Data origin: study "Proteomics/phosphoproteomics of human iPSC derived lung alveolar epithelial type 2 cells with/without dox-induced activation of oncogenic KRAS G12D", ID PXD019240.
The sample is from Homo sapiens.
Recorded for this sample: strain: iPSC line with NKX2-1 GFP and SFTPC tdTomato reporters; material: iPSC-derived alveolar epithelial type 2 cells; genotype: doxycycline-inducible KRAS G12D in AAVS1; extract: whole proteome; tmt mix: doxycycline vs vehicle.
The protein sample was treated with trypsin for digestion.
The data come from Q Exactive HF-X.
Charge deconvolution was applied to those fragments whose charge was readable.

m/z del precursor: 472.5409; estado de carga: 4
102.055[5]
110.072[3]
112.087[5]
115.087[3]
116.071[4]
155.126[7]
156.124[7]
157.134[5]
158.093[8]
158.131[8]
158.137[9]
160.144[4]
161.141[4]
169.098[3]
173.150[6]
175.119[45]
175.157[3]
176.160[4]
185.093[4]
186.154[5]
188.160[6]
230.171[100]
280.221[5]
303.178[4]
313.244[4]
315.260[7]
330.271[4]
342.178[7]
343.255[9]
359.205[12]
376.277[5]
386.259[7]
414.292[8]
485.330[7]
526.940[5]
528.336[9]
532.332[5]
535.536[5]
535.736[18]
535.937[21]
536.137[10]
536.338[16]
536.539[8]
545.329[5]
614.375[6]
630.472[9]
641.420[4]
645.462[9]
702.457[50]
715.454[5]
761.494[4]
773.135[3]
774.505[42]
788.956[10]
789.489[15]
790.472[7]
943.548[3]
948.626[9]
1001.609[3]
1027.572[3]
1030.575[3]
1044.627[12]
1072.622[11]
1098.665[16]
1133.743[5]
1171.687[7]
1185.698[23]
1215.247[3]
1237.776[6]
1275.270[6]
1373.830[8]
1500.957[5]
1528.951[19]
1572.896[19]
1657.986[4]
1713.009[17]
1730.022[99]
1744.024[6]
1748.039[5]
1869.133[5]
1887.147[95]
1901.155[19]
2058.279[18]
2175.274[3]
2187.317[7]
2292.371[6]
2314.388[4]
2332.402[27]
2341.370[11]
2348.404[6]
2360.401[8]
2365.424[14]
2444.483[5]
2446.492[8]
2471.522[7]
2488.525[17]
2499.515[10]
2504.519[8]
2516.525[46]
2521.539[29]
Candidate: (tmt)-K(tmt)DSPWVK(tmt)PSR
Chance of being right: 0.99
Molecular formula: C78[13C]12H146N19[15N]3O21
Theoretical neutral mass: 1886.1347 Da
Mass error: -0.1 ppm
Explained intensity: 35%
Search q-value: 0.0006
Protein's organism: Homo sapiens
Labelled peaks:
230.171: tag ion
1887.147: parent
702.457: b2
175.119: y1
1185.698: y8
1528.951: b7
1098.665: y7
789.489: b3
1044.627: a5
359.205: y3
1072.622: b5
158.093: y1-NH3
1171.687: b6
342.178: y3-NH3
1500.957: a7
112.087: Imm-R-NH3
761.494: a3
1001.609: y6